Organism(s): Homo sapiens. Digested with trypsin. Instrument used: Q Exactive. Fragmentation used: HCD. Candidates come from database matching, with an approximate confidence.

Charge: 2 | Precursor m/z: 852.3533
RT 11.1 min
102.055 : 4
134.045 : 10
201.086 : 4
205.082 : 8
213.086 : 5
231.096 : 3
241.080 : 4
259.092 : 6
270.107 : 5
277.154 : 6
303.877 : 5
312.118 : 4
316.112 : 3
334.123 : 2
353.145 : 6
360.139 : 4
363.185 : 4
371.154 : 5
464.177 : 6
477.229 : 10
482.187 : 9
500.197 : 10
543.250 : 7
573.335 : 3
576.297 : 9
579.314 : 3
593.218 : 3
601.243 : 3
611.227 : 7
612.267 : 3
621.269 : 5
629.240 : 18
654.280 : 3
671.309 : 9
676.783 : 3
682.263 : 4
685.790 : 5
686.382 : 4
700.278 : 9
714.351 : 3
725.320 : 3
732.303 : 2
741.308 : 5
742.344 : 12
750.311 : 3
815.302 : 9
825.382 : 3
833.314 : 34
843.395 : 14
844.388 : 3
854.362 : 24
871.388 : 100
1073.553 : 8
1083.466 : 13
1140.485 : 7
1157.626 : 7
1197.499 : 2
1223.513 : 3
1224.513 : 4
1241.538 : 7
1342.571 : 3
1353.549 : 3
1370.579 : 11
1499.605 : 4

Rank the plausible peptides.
QREEQAEPDGTEEAD (almost certain)

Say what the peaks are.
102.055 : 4 [imm(E)]
134.045 : 10 [y1]
201.086 : 4 [internal-AE]
205.082 : 8 [y2]
213.086 : 5 [internal-PD]
231.096 : 3 [internal-TE]
241.080 : 4 [internal-EE-H2O]
259.092 : 6 [internal-EE]
270.107 : 5 [internal-PDG]
277.154 : 6 [n/a]
303.877 : 5 [n/a]
312.118 : 4 [n/a]
316.112 : 3 [y3-H2O]
334.123 : 2 [y3]
353.145 : 6 [n/a]
360.139 : 4 [internal-TEE]
363.185 : 4 [n/a]
371.154 : 5 [internal-PDGT]
464.177 : 6 [n/a]
477.229 : 10 [n/a]
482.187 : 9 [n/a]
500.197 : 10 [internal-PDGTE]
543.250 : 7 [b4]
573.335 : 3 [n/a]
576.297 : 9 [n/a]
579.314 : 3 [n/a]
593.218 : 3 [n/a]
601.243 : 3 [n/a]
611.227 : 7 [n/a]
612.267 : 3 [b11-H2O++]
621.269 : 5 [b11++]
629.240 : 18 [internal-PDGTEE]
654.280 : 3 [b5-NH3]
671.309 : 9 [b5]
676.783 : 3 [b12-H2O++]
682.263 : 4 [n/a]
685.790 : 5 [b12++]
686.382 : 4 [n/a]
700.278 : 9 [n/a]
714.351 : 3 [a6]
725.320 : 3 [b6-NH3]
732.303 : 2 [n/a]
741.308 : 5 [b13-H2O++]
742.344 : 12 [b6]
750.311 : 3 [b13++]
815.302 : 9 [y8-H2O]
825.382 : 3 [n/a]
833.314 : 34 [y8]
843.395 : 14 [a7]
844.388 : 3 [n/a]
854.362 : 24 [b7-NH3]
871.388 : 100 [b7]
1073.553 : 8 [n/a]
1083.466 : 13 [b9]
1140.485 : 7 [b10]
1157.626 : 7 [n/a]
1197.499 : 2 [n/a]
1223.513 : 3 [b11-H2O]
1224.513 : 4 [b11-NH3]
1241.538 : 7 [b11]
1342.571 : 3 [n/a]
1353.549 : 3 [b12-NH3]
1370.579 : 11 [b12]
1499.605 : 4 [b13]

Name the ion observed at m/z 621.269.
m/z 621.269 is assigned as b11++, that is, the first 11 residues (QREEQAEPDGT), charge 2+.